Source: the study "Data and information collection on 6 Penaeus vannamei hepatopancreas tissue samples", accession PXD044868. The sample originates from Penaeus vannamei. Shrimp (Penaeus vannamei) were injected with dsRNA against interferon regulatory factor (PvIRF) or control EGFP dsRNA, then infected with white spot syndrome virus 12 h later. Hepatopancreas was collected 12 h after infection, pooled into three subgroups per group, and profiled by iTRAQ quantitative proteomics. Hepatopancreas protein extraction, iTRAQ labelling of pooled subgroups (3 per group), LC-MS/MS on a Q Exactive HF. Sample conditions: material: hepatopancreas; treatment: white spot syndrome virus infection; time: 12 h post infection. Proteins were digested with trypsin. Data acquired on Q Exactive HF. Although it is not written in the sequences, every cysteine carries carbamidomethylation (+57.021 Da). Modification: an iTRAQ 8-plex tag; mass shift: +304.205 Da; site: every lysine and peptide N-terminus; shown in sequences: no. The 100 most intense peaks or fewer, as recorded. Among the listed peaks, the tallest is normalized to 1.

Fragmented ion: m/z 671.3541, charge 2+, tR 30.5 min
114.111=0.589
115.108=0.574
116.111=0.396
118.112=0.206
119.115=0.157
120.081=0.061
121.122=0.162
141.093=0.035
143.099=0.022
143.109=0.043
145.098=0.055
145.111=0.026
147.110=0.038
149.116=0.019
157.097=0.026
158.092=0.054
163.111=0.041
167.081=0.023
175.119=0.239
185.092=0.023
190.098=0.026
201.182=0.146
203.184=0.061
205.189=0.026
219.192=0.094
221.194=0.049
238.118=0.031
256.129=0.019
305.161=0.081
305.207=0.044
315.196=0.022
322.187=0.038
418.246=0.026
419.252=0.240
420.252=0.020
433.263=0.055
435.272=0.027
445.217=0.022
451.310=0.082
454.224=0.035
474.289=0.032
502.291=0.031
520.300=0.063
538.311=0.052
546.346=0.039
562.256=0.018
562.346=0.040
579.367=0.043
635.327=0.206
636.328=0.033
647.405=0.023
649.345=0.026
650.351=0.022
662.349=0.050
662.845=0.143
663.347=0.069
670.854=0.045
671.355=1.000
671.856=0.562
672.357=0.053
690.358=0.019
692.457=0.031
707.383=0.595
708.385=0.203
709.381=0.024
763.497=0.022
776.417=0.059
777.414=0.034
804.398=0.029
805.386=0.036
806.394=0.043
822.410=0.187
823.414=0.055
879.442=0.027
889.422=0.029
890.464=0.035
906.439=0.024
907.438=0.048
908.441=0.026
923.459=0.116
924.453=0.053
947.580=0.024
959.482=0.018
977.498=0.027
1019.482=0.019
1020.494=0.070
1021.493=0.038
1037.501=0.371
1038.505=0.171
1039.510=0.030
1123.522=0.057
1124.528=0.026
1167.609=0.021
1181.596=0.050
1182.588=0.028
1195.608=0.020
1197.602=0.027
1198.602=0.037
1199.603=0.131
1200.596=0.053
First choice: NTN[+0.9840]GNTLFR
Probability: 0.99
Mods: deamidation on N3
Calculated monoisotopic mass: 1340.6991 Da
Cleavages seen: 7 of 8
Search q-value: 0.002
Precursor neutral mass: 1340.694 Da
Order taken from the database: G4-N5
Interpreted peaks:
mz,ion
671.36,parent^2+
707.38,y(6)
114.11,tag reporter
115.11,tag reporter
671.86,parent^2+ 13C
116.11,tag reporter
419.25,b(1)
175.12,y(1)
635.33,b(3)
118.11,tag reporter
708.39,y(6) 13C
822.41,y(7)
121.12,tag reporter
119.12,tag reporter
662.85,parent-NH3^2+
923.46,y(8)
305.16,y(2)-NH3
663.35,parent-NH3^2+ 13C
520.30,b(2)
823.41,y(7) 13C
158.09,y(1)-NH3
672.36,parent^2+ 13C2
662.35,parent-H2O^2+
907.44,b(6)
806.39,b(5)
322.19,y(2)
805.39,y(7)-NH3
636.33,b(3) 13C
502.29,b(2)-H2O
889.42,b(6)-H2O
804.40,y(7)-H2O
879.44,a(6)
435.27,y(3)
908.44,b(6) 13C
418.25,y(3)-NH3
906.44,y(8)-NH3
1167.61,b(8)
420.25,b(1) 13C
690.36,y(6)-NH3